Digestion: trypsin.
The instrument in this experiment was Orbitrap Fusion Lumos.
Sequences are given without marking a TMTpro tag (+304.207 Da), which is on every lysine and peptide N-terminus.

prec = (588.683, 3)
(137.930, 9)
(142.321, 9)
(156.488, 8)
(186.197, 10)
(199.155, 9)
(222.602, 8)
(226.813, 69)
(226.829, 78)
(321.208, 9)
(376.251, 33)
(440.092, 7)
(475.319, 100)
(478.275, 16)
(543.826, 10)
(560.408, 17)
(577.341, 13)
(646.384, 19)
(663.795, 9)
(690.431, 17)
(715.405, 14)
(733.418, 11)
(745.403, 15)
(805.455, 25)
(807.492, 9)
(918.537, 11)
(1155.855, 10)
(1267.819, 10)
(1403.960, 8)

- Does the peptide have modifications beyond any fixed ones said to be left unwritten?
  No, nothing to report.

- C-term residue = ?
  It is arginine (R).

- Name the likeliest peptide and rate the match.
  LGGNSLLDLVVFGR
Estimated probability: 0.99

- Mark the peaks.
  475.319 b(2), 478.275 y(4), 577.341 y(5), 646.384 b(4), 690.431 y(6), 715.405 b(5)-H2O, 733.418 b(5), 805.455 y(7), 918.537 y(8)

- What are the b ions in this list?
  b2, b4 and b5.

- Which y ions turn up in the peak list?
  y4, y5, y6, y7 and y8.